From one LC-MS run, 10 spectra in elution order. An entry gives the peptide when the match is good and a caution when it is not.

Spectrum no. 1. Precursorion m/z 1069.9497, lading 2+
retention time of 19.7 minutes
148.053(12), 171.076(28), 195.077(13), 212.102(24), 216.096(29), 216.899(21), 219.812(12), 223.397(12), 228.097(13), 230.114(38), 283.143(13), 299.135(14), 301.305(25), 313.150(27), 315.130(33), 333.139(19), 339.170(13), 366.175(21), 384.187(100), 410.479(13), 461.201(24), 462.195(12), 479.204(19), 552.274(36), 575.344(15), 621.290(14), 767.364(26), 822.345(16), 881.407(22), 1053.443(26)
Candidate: APNTPASGANGDGSM[+15.9949]SQTQSGST
How sure: very likely, 90%
Elemental formula: C81H131N27O39S; Calculated mass: 2137.8818 Da; Backbone bonds with an ion: 7 of 22; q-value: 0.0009; From protein: Protease 1 (P15636)
Fragment ions: {"int. PN": 212.102, "int. NT": 216.096, "int. QT": 230.114, "b3": 283.143, "int. PNT": 313.150, "y4-H2O": 333.139, "b4-H2O": 366.175, "b4": 384.187, "y5-H2O": 461.201, "y5": 479.204, "b6": 552.274, "b7-H2O": 621.290, "b9": 767.364, "b10": 881.407, "b12": 1053.443}

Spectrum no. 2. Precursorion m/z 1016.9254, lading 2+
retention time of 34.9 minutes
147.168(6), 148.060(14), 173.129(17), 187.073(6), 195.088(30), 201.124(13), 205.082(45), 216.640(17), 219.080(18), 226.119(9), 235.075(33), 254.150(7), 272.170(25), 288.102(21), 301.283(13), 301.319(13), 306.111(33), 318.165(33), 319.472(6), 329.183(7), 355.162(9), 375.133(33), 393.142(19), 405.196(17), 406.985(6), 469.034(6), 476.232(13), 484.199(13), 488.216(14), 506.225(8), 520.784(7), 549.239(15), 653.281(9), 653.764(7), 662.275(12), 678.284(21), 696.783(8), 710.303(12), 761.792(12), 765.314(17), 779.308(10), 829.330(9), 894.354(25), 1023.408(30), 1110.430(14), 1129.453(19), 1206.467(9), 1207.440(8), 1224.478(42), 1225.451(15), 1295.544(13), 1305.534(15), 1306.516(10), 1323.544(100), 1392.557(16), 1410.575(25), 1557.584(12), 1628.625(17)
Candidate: GHPQEESEESNVSM[+15.9949]ASLGE
How sure: near certain, 99%
Elemental formula: C80H125N23O37S; Calculated mass: 2031.8327 Da; Backbone bonds with an ion: 15 of 18; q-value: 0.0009; From protein: Secretogranin-1 (CHGB, P05060)
Fragment ions: {"y1": 148.060, "int. SL-CO": 173.129, "y2-H2O": 187.073, "b2": 195.088, "int. SL": 201.124, "y2": 205.082, "int. M[+15.9949]A": 219.080, "int. PQ": 226.119, "int. SM[+15.9949]": 235.075, "int. SM[+15.9949]A-H2O": 288.102, "int. SM[+15.9949]A": 306.111, "y3": 318.165, "int. ASLG": 329.183, "int. PQE": 355.162, "int. SM[+15.9949]AS": 393.142, "y4": 405.196, "y5": 476.232, "int. PQEE": 484.199, "b5": 549.239, "b12-NH3²⁺": 653.764, "b12²⁺": 662.275, "b6": 678.284, "b13-H2O²⁺": 696.783, "y7": 710.303, "b7": 765.314, "b14²⁺": 779.308, "b8": 894.354, "b9": 1023.408, "b10": 1110.430, "b11-H2O": 1206.467, "b11-NH3": 1207.440, "b11": 1224.478, "a12": 1295.544, "b12-H2O": 1305.534, "b12-NH3": 1306.516, "b12": 1323.544, "b13-H2O": 1392.557, "b13": 1410.575, "b15": 1628.625}

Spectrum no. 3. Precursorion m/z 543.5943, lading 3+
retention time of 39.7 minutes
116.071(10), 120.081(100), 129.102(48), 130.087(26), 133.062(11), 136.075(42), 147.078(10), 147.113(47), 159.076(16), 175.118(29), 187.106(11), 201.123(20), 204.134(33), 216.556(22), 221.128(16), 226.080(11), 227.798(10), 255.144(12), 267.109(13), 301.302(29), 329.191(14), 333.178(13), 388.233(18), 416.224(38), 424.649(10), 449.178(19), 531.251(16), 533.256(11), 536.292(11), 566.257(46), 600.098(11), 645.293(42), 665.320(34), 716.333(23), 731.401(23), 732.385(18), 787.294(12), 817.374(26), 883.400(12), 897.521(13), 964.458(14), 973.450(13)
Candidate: EHAEVVFTANDSGPR
How sure: near certain, 99%
Elemental formula: C69H105N21O25; Calculated mass: 1627.7590 Da; Backbone bonds with an ion: 10 of 14; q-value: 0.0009; From protein: Transthyretin (TTR, P02766)
Fragment ions: {"imm(F)": 120.081, "y1": 175.118, "y2-NH3": 255.144, "b2": 267.109, "y3": 329.191, "y4": 416.224, "b4-H2O": 449.178, "y5": 531.251, "b5": 566.257, "y6": 645.293, "b6": 665.320, "y7": 716.333, "y8": 817.374, "y9": 964.458}

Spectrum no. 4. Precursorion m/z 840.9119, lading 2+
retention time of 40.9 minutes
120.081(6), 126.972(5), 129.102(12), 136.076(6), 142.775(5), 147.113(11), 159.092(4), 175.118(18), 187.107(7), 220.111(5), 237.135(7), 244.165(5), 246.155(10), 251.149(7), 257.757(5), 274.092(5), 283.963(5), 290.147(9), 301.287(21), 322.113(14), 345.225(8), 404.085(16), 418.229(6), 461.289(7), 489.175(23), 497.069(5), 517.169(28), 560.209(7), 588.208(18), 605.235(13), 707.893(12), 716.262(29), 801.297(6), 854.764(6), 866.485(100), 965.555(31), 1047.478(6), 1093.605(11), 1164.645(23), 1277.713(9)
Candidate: DC[+47.9847]HLAQVPSHTVVAR
How sure: very likely, 90%
Elemental formula: C69H113N23O24S; Calculated mass: 1679.8050 Da; Backbone bonds with an ion: 9 of 14; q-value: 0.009; From protein: Serotransferrin (TF, P02787)
Fragment ions: {"y1": 175.118, "y2": 246.155, "int. HL": 251.149, "y3": 345.225, "b3": 404.085, "a4": 489.175, "b4": 517.169, "a5": 560.209, "b5": 588.208, "y13²⁺": 707.893, "b6": 716.262, "y8": 866.485, "y9": 965.555, "y10": 1093.605, "y11": 1164.645, "y12": 1277.713}

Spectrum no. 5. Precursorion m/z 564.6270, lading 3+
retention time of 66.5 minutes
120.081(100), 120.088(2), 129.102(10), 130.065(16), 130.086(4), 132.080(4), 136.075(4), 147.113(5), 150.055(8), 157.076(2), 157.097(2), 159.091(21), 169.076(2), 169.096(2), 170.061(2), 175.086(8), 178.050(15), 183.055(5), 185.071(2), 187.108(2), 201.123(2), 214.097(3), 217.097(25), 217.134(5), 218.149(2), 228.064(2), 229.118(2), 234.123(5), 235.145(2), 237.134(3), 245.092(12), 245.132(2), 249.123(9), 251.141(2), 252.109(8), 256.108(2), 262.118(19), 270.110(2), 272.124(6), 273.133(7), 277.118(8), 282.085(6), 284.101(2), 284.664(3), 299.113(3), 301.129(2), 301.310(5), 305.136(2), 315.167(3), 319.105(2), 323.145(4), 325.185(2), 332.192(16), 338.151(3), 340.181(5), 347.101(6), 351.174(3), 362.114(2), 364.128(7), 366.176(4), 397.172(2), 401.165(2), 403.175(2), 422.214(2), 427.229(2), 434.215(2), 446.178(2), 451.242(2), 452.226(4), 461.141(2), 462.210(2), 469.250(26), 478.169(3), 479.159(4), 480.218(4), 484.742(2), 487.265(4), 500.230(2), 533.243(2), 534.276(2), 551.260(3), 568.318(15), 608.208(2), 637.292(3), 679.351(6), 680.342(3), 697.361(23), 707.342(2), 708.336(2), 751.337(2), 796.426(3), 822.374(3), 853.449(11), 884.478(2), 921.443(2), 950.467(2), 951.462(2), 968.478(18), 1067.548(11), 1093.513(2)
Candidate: FKWYVDGVEVHNAK
How sure: very likely, 90%
Elemental formula: C80H114N20O21; Calculated mass: 1690.8467 Da; Backbone bonds with an ion: 10 of 13; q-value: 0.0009; From protein: Immunoglobulin heavy constant gamma 3 (IGHG3, P01860)
Fragment ions: {"imm(F)": 120.081, "y1-H2O": 129.102, "y1-NH3": 130.086, "imm(Y)": 136.075, "y1": 147.113, "int. GV": 157.097, "imm(W)": 159.091, "y2-NH3": 201.123, "y2": 218.149, "int. VE": 229.118, "int. VH": 237.134, "int. HN": 252.109, "int. VDG": 272.124, "y5²⁺": 284.664, "y3-NH3": 315.167, "int. HNA": 323.145, "y3": 332.192, "y6-H2O²⁺": 340.181, "int. VHN": 351.174, "int. EVH": 366.176, "int. DGVE": 401.165, "int. VHNA": 422.214, "y8²⁺": 427.229, "y4-H2O": 451.242, "y4-NH3": 452.226, "y4": 469.250, "int. EVHN": 480.218, "y9²⁺": 484.742, "y10²⁺": 534.276, "y5": 568.318, "y6-H2O": 679.351, "y6": 697.361, "y7": 796.426, "b6-NH3": 822.374, "y8": 853.449, "y9-H2O": 950.467, "y9": 968.478, "y10": 1067.548}

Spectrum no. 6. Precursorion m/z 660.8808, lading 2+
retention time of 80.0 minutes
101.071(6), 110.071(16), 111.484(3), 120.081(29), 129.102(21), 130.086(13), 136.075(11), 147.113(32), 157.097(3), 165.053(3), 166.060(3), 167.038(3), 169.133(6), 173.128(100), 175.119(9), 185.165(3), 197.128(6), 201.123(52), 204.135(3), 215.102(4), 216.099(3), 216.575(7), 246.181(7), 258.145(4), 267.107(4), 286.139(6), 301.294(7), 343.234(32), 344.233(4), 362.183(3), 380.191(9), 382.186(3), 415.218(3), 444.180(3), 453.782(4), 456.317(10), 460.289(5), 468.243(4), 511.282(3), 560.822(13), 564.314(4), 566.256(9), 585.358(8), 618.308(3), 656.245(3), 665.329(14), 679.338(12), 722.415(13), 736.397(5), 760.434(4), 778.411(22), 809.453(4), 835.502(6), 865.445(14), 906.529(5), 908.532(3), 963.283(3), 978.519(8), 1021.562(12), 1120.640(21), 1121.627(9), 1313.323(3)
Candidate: TVVDALHEIPVK
How sure: near certain, 99%
Elemental formula: C60H101N15O18; Calculated mass: 1319.7449 Da; Backbone bonds with an ion: 10 of 11; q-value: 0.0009; From protein: Insulin-like growth factor-binding protein 7 (IGFBP7, Q16270)
Fragment ions: {"imm(H)": 110.071, "y1-H2O": 129.102, "y1-NH3": 130.086, "y1": 147.113, "int. PV-CO": 169.133, "a2": 173.128, "int. PV": 197.128, "b2": 201.123, "int. VD": 215.102, "y2": 246.181, "int. HE": 267.107, "int. VDA": 286.139, "y3": 343.234, "int. LHE-H2O": 362.183, "int. LHE": 380.191, "b4": 415.218, "y8²⁺": 453.782, "y4": 456.317, "b5-H2O": 468.243, "y9²⁺": 511.282, "y10²⁺": 560.822, "y5": 585.358, "y6": 722.415, "b7": 736.397, "y7": 835.502, "b8": 865.445, "y8": 906.529, "b9": 978.519, "y9": 1021.562, "y10": 1120.640}

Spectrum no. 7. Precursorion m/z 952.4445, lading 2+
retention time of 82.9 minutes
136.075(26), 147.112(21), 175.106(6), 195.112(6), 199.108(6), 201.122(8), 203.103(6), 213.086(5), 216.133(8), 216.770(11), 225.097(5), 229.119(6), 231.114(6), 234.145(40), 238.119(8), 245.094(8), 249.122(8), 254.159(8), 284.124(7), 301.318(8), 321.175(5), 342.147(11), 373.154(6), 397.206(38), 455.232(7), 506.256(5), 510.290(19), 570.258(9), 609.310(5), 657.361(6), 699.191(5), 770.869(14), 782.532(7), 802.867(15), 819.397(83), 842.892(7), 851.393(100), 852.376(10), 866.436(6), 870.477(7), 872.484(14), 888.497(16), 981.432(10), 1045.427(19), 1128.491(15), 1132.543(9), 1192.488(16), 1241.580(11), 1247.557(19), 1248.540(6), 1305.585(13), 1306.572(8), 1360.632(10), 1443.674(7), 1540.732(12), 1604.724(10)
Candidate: TTPPM[+15.9949]LDSD[-18.0106]GSFFLYSK
How sure: toss-up, 40%
Other candidates: TTPPM[+15.9949]LDS[-18.0106]DGSFFLYSK, long shot, 20%; TTPPM[+15.9949]LDSDGS[-18.0106]FFLYSK, long shot, 20%; TTPPM[+15.9949]LD[-18.0106]SDGSFFLYSK, long shot, 10%
Fragment ions under the best match: {"imm(Y)": 136.075, "y1": 147.112, "a2": 175.106, "int. PP": 195.112, "int. TP": 199.108, "int. LD-CO": 201.122, "b2": 203.103, "y2-H2O": 216.133, "int. LD": 229.119, "y2": 234.145, "int. PM[+15.9949]": 245.094, "int. PPM[+15.9949]": 342.147, "b4": 397.206, "int. PPM[+15.9949]L": 455.232, "y4": 510.290, "int. PPM[+15.9949]LD": 570.258, "y5": 657.361, "y14-CH4SO²⁺": 770.869, "y14²⁺": 802.867, "y15-CH4SO²⁺": 819.397, "y15²⁺": 851.393, "y11": 1247.557, "y12": 1360.632, "y13-CH4SO": 1443.674, "y14-CH4SO": 1540.732, "y14": 1604.724}

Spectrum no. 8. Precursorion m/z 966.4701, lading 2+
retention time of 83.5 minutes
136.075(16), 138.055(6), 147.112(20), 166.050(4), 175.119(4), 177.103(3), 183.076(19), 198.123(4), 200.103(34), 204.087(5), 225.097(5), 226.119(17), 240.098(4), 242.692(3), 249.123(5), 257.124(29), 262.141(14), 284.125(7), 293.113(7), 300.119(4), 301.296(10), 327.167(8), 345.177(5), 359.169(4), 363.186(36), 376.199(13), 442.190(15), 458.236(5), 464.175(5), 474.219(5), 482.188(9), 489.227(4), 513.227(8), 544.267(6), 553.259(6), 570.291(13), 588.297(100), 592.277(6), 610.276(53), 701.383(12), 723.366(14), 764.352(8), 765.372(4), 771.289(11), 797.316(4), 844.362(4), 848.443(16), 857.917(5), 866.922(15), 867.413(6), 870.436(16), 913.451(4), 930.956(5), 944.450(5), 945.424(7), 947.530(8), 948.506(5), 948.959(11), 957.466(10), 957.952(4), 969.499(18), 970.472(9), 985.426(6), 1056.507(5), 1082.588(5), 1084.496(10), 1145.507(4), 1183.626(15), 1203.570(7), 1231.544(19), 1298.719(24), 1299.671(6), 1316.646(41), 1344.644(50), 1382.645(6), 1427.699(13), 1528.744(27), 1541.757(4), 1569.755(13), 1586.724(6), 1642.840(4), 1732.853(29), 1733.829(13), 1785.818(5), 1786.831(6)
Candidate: AQGFTEDTIVFLPQTDK and a sodium ion in place of a proton (+21.982 Da), position not fixed by the fragments
How sure: very likely, 90%
From protein: Prostaglandin-H2 D-isomerase (PTGDS, P41222)
Fragment ions: {"y1": 147.112, "b2-NH3": 183.076, "int. PQ-CO": 198.123, "b2": 200.103, "int. PQ": 226.119, "b3-NH3": 240.098, "int. FT": 249.123, "b3": 257.124, "y2": 262.141, "int. PQT": 327.167, "y3-H2O": 345.177, "y3": 363.186, "int. PQTD": 442.190, "y4-NH3": 474.219, "y5-H2O": 570.291, "y5": 588.297, "y6": 701.383, "b7": 771.289, "y7": 848.443, "y15-H2O²⁺": 857.917, "y15²⁺": 866.922, "y16²⁺": 930.956, "y8": 947.530, "precursor-H2O²⁺": 957.466, "precursor-NH3²⁺": 957.952, "b9": 985.426, "b10": 1084.496, "a11": 1203.570, "b11": 1231.544, "a12": 1316.646, "b12": 1344.644, "y12": 1427.699, "y13": 1528.744, "a14": 1541.757, "b14": 1569.755, "y15": 1732.853, "b16": 1785.818, "b16+i": 1786.831}

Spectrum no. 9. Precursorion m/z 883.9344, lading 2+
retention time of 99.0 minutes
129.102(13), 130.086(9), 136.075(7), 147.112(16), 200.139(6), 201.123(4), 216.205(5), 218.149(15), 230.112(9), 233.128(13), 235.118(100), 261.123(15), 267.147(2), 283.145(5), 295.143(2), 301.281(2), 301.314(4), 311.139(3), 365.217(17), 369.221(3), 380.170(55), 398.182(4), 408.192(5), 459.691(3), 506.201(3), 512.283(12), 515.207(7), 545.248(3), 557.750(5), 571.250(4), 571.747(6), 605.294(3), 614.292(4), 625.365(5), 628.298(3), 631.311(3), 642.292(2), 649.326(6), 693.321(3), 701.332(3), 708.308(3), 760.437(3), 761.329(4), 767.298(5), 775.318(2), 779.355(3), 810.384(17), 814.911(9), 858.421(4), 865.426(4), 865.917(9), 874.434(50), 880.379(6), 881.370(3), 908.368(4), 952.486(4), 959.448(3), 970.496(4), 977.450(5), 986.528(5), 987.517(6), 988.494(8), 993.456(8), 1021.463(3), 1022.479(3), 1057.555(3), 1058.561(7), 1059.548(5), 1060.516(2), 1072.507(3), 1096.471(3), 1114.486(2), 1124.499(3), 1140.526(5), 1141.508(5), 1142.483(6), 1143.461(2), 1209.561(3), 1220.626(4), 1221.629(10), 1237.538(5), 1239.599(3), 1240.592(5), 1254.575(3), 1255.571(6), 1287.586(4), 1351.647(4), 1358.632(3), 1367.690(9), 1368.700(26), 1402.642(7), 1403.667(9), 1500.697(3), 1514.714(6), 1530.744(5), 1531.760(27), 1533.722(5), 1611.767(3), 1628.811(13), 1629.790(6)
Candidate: HPYFYAPELLFFAK and an aluminium ion in place of three protons (+23.958 Da), position not fixed by the fragments
How sure: very likely, 90%
From protein: Albumin (ALB, P02768)
Fragment ions: {"y1-H2O": 129.102, "y1-NH3": 130.086, "imm(Y)": 136.075, "y1": 147.112, "y2-H2O": 200.139, "y2-NH3": 201.123, "y2": 218.149, "int. PY-CO": 233.128, "b2": 235.118, "int. PY": 261.123, "int. FF-CO": 267.147, "int. YF-CO": 283.145, "int. FF": 295.143, "int. YF": 311.139, "y3": 365.217, "b3-H2O": 380.170, "b3": 398.182, "int. PYF": 408.192, "b8-H2O²⁺": 506.201, "y4": 512.283, "b8²⁺": 515.207, "b4": 545.248, "int. PYFY": 571.250, "b9²⁺": 571.747, "y5": 625.365, "b10²⁺": 628.298, "int. PYFYA": 642.292, "b5": 708.308, "b6-H2O": 761.329, "b6": 779.355, "y7-NH3": 874.434, "y8-H2O": 970.496, "y8": 988.494, "y9": 1059.548, "a9": 1114.486, "b9": 1142.483, "b10-H2O": 1237.538, "b10": 1255.571, "y11-H2O": 1351.647, "b11": 1402.642, "y12-H2O": 1514.714, "y13-H2O": 1611.767, "y13": 1629.790}

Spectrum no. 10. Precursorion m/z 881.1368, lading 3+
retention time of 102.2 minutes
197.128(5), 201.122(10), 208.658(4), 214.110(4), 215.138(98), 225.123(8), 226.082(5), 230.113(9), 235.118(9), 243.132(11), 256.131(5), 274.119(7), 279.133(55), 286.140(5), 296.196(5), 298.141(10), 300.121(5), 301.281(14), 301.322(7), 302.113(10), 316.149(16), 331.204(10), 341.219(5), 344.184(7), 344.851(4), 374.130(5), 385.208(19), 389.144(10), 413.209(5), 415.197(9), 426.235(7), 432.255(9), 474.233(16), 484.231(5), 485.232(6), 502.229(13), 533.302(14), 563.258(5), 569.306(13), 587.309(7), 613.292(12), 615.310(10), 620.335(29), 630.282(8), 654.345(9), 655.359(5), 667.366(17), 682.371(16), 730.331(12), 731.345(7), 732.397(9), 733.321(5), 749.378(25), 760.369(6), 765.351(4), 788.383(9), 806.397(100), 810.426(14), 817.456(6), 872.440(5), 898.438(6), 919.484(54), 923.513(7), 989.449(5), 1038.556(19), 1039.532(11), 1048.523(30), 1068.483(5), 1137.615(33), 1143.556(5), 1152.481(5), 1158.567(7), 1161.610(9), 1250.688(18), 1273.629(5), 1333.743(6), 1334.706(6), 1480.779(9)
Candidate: LGVDPSLQIDVLTELELGESTTGVR
How sure: near certain, 99%
Elemental formula: C114H193N29O42; Calculated mass: 2640.3858 Da; Backbone bonds with an ion: 16 of 24; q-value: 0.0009; From protein: Protein kinase C-binding protein NELL2 (NELL2, Q99435)
Fragment ions: {"int. LT-H2O": 197.128, "int. SL": 201.122, "int. LT": 215.138, "int. EL-H2O": 225.123, "int. EL": 243.132, "y3": 331.204, "b4": 385.208, "int. PSLQ": 426.235, "y4": 432.255, "y5": 533.302, "y6": 620.335, "int. PSLQID": 654.345, "b7": 682.371, "y7": 749.378, "y8-H2O": 788.383, "y8": 806.397, "b8": 810.426, "y9": 919.484, "b9": 923.513, "b10": 1038.556, "y10": 1048.523, "b11": 1137.615, "y11": 1161.610, "b12": 1250.688, "y12-NH3": 1273.629, "b13-H2O": 1333.743, "b13-NH3": 1334.706, "b14": 1480.779}

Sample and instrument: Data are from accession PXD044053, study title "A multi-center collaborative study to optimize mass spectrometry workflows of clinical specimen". Taxon: Homo sapiens. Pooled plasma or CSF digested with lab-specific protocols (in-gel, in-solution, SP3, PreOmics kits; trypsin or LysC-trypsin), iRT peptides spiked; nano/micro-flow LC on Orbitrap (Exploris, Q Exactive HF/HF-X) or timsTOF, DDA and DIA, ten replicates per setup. Protein digestion was performed with trypsin. Precursor fragmentation: HCD.